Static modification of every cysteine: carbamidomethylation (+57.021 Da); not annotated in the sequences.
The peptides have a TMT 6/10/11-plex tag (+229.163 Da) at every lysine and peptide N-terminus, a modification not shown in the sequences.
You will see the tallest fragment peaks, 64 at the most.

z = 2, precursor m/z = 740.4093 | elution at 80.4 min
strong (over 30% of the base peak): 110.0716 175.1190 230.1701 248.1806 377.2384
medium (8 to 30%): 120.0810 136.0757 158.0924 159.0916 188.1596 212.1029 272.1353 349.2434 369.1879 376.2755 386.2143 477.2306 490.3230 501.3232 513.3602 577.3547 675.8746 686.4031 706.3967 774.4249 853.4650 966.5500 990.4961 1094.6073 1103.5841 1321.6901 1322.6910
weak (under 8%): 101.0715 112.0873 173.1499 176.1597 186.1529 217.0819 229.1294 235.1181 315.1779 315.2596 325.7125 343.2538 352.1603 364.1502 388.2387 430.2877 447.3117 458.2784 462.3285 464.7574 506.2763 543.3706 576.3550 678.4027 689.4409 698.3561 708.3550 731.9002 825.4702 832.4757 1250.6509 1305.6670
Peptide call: FISEFLQPNR, probability 0.99
Modified residues: only the fixed ones; Calculated monoisotopic mass: 1478.8085 Da; Share of listed intensity explained: 55%; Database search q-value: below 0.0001; Source protein: 2'-5'-oligoadenylate synthase 3 (Oas3, Q8VI93); Protein positions: 809-818; Neutral mass: 1478.804 Da; Residues the ladder does not order: P8-N9
Marked peaks: imm(Q) 101.0715 | imm(R-NH3) 112.0873 | imm(F) 120.0810 | y1-NH3+ 158.0924 | y1+ 175.1190 | whole tag 230.1701 | y2-NH3+ 272.1353 | a1+ 349.2434 | internal-SEF 364.1502 | y3-NH3+ 369.1879 | b1+ 377.2384 | y3+ 386.2143 | a2+ 462.3285 | internal-ISEF 477.2306 | b2+ 490.3230 | b3+ 577.3547 | a4+ 678.4027 | b4+ 706.3967 | precursor-NH3++ 731.9002 | y6+ 774.4249 | a5+ 825.4702 | b5+ 853.4650 | b6+ 966.5500 | y8+ 990.4961 | b7+ 1094.6073 | y9+ 1103.5841

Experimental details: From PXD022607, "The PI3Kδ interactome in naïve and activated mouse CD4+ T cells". The origin of the sample is Mus musculus. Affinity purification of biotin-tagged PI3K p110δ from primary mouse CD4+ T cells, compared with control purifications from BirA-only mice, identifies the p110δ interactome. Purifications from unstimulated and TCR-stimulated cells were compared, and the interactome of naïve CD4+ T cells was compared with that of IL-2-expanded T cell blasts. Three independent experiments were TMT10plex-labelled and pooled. The peptides come from proteins digested with trypsin. Fragmentation: HCD; instrument: Q Exactive Plus.